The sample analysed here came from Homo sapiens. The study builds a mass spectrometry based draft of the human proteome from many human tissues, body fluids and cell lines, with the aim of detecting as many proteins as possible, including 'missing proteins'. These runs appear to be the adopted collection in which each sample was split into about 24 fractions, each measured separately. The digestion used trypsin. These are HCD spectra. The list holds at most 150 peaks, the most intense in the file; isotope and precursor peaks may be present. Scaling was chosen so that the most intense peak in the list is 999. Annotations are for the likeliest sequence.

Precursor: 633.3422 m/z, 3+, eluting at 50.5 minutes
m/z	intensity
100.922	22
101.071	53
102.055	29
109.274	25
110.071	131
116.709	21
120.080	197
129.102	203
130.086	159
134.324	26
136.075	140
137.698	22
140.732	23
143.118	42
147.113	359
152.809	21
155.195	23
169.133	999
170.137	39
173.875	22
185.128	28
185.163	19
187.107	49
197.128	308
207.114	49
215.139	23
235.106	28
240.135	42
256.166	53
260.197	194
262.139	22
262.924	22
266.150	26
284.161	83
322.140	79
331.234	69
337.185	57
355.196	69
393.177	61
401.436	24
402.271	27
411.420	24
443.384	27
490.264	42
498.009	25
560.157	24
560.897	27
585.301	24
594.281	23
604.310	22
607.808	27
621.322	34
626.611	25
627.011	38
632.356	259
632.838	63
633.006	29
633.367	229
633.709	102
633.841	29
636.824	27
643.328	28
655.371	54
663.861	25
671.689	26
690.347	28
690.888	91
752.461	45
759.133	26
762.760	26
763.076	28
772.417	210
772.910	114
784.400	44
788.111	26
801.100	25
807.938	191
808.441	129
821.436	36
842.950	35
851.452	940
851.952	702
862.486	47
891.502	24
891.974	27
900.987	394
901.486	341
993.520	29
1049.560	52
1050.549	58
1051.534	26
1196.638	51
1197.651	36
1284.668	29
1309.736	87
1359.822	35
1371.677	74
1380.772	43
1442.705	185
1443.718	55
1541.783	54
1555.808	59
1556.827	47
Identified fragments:
a2+: 169.13
y15++: 851.45
y15++ isotope: 851.95
y16++: 900.99
y1+: 147.11
y16++ isotope: 901.49
b2+: 197.13
y13++: 772.42
y1-H2O+: 129.10
immonium F: 120.08
y2+: 260.20
y14++: 807.94
y1-NH3+: 130.09
immonium Y: 136.08
y14++ isotope: 808.44
y12++: 690.89
y11+: 1309.74
b3+: 284.16
int SAY: 322.14
b4+: 355.20
y3+: 331.23
int SAYA: 393.18
b4-H2O+: 337.19
y11++: 655.37
immonium Q: 101.07
a3+: 256.17
y10+: 1196.64
int AY-CO: 207.11
int VS: 187.11
b14++: 784.40
y12+: 1380.77
a2+ isotope: 170.14
y10+ isotope: 1197.65
int AY: 235.11
int AL: 185.13
y16-H2O++: 891.97
y4+: 402.27
b3-H2O+: 266.15
Peptide matches:
1. PVSAYALFFRDTQAAIK	very strong
Precursor mass error: -2.6 ppm; Cleavages seen: 11 of 16; Neutral mass: 1897.005 Da; Order taken from the database: F8-Q13